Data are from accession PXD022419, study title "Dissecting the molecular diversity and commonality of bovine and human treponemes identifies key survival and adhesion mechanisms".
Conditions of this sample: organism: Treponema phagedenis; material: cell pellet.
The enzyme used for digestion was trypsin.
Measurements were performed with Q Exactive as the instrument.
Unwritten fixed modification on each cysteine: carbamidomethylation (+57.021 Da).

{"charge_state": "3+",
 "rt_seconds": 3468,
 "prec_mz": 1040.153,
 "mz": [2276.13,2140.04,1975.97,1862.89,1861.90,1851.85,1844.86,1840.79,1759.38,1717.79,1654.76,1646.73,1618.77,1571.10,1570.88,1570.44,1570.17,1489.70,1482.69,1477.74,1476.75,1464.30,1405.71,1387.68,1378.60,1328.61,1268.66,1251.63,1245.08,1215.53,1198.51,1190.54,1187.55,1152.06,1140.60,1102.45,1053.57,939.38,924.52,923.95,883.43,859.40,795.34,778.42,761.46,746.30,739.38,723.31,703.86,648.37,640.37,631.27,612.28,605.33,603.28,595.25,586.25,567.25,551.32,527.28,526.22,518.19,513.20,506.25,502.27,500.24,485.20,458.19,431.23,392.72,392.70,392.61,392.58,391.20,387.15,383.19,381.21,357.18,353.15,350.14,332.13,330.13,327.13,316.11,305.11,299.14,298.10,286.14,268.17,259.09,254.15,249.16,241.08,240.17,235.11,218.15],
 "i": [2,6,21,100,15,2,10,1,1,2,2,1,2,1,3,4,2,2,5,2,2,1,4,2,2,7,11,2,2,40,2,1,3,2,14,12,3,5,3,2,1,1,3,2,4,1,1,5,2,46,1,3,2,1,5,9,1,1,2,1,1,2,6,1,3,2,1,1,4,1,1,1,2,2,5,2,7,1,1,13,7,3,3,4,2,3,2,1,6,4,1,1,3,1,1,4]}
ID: MAEEGIDAYYIPSSDAHQSEYLPK(ac)YAK - 90%
Monoisotopic mass: 3117.4277 Da
Bonds covered: 18 of 26
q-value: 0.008
Protein match: Aminopeptidase P family protein (FUT82_13130, A0A0B7GR24)
Protein positions: 14-40
Observed mass: 3117.437 Da
Residues whose order the peaks leave open: M1-E3, E4-G5, A8-Y10, S13-D15, A26-K27
Peak assignments: y2 (218.15), internal AY (235.11), internal PK(ac)-CO (240.17), internal EE-H2O (241.08), internal EE (259.09), internal PK(ac) (268.17), internal GID (286.14), internal EEG-H2O (298.10), internal YY-CO (299.14), internal EEG (316.11), internal YY (327.13), internal AEE (330.13), b3 (332.13), internal DAY (350.14), internal GIDA (357.18), y3 (381.21), internal AEEG (387.15), internal PK(ac)Y (431.23), internal PSSDA (458.19), internal PK(ac)YA (502.27), internal DAYY (513.20), b5 (518.19), y8^2 (527.28), y4 (551.32), internal PSSDAH (595.25), a6 (603.28), b6 (631.27), y5 (648.37), b7 (746.30), y6 (761.46), y15^2 (883.43), y7 (924.52), y8 (1053.57), y9 (1140.60), y10-NH3 (1251.63), y10 (1268.66), y11 (1405.71), y12 (1476.75), y12 M+1 (1477.74), y16 (1862.89), y17 (1975.97)